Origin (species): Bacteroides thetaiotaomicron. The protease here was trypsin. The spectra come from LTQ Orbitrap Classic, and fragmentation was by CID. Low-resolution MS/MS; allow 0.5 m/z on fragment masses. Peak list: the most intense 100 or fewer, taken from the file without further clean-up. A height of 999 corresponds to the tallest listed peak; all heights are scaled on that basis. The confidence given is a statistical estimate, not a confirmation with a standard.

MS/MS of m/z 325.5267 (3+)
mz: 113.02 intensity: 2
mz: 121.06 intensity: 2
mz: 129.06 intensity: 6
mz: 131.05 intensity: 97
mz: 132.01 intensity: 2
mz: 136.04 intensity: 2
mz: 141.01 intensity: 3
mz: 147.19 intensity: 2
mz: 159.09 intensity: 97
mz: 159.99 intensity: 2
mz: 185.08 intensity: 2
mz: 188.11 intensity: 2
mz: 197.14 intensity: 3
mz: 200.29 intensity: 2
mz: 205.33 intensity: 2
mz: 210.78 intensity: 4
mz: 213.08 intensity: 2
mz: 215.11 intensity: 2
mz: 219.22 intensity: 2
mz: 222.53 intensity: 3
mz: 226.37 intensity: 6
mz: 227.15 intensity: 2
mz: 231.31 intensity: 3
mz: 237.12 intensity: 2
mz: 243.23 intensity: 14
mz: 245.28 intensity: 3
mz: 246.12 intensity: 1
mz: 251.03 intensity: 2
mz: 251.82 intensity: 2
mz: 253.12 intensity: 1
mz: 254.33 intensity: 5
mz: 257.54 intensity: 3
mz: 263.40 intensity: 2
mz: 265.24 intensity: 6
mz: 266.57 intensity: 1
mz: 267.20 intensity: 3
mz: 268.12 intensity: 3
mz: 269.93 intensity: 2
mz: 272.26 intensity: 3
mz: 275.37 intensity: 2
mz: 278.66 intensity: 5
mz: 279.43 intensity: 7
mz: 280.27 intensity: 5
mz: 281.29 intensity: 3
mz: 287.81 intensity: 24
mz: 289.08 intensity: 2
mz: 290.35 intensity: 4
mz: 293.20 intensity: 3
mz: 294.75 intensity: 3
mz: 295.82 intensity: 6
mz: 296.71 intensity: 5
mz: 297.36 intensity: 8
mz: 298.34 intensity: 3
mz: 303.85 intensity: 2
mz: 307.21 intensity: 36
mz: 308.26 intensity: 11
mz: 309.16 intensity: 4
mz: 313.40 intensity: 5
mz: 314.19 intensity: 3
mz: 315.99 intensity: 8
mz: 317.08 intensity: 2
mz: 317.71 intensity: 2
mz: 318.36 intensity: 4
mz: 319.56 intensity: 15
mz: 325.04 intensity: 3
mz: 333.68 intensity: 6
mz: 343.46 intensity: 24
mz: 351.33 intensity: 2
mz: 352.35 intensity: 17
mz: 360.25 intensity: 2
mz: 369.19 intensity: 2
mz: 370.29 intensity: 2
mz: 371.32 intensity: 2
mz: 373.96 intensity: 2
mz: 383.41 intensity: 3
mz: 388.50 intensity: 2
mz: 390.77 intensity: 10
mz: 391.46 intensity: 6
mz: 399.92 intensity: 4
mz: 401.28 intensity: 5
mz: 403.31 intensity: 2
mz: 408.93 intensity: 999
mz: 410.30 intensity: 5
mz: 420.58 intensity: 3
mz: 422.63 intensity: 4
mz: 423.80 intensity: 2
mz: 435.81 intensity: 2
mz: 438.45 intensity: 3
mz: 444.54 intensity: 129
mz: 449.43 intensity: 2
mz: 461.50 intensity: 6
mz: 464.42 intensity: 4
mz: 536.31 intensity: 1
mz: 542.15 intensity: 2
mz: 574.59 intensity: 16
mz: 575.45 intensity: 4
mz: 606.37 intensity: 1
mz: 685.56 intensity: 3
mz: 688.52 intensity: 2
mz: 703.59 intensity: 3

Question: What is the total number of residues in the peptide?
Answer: Peptide length = 8 residues.

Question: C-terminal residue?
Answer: Lysine, K.

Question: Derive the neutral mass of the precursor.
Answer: 973.558 Da, where the mass equals 3 times (m/z − 1.00728).

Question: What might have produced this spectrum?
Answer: SALEIWKK (almost certain, 99%)

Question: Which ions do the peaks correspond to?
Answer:
y6++	408.93
y7++	444.54
a2	131.05
y4++	287.81
y5-H2O++	343.46

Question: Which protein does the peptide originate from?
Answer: Small ribosomal subunit protein uS7 (rpsG, Q8A473), residues 59 to 66.

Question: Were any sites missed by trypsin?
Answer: 1 missed: after K7.

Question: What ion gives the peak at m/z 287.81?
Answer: m/z 287.81, ion y4++, the last 4 residues (IWKK), charge 2+.

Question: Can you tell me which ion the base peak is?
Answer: The peak at m/z 408.93 belongs to y6++, i.e. the last 6 residues (LEIWKK), charge 2+.